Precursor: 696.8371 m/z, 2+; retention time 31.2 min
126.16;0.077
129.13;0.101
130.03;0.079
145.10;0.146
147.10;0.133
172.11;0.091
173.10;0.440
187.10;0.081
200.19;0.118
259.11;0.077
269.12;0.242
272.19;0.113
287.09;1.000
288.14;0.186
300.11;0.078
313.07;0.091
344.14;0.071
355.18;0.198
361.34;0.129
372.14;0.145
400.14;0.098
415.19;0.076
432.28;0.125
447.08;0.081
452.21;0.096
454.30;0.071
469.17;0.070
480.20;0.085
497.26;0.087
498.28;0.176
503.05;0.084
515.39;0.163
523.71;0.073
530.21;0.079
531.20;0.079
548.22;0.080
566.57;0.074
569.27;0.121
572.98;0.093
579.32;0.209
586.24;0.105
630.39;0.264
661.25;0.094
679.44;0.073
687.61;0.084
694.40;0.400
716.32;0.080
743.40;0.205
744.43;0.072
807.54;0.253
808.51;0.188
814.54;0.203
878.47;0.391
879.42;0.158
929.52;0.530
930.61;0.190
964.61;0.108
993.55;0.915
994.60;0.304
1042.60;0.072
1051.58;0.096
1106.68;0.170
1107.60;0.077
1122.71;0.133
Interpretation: DGNIDAIDM(ox)ATLK [0.99]
Modified residues: oxidation on M9; Calculated monoisotopic mass: 1391.6602 Da; Intensity explained: 60%; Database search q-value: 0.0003; Protein's organism: Ruminiclostridium cellulolyticum; Measured neutral mass: 1391.660 Da
Assignments:
| m/z | ion |
|---|---|
| 129.13 | y1-H2O |
| 145.10 | a2 |
| 147.10 | y1 |
| 173.10 | b2 |
| 259.11 | a3 |
| 269.12 | b3-H2O |
| 287.09 | b3 |
| 344.14 | y3-NH3 |
| 361.34 | y3 |
| 372.14 | a4 |
| 400.14 | b4 |
| 415.19 | y4-NH3 |
| 432.28 | y4 |
| 497.26 | b5-H2O or y9++ |
| 498.28 | b5-NH3 |
| 515.39 | b5 |
| 569.27 | b6-NH3 |
| 579.32 | y5 |
| 586.24 | b6 |
| 694.40 | y6 |
| 807.54 | y7 |
| 814.54 | b8 |
| 878.47 | y8 |
| 879.42 | y8 isotope |
| 993.55 | y9 |
| 994.60 | y9 isotope |
| 1106.68 | y10 |
| 1107.60 | y10 isotope |

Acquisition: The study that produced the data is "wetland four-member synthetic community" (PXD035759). A four-species synthetic wetland community (cellulolytic fermenter, sulfate reducer, hydrogenotrophic and acetoclastic methanogens) was grown on cellulose for 7 days, with or without daily sulfate addition, to study cross-feeding and the response to sulfate intrusion. Experimental condition: organism: Ruminiclostridium cellulolyticum + Desulfovibrio vulgaris + Methanospirillum hungatei + Methanosaeta concilii; strain: H10 + Hildenborough + JF-1 + GP6; material: cells (quad-culture cell pellet); medium: modified VM medium with 10 g/L cellulose. Digestion enzyme: trypsin. Instrument and fragmentation method: LTQ Orbitrap Elite, HCD. Fragments were measured at unit resolution, so match them within 0.5 m/z.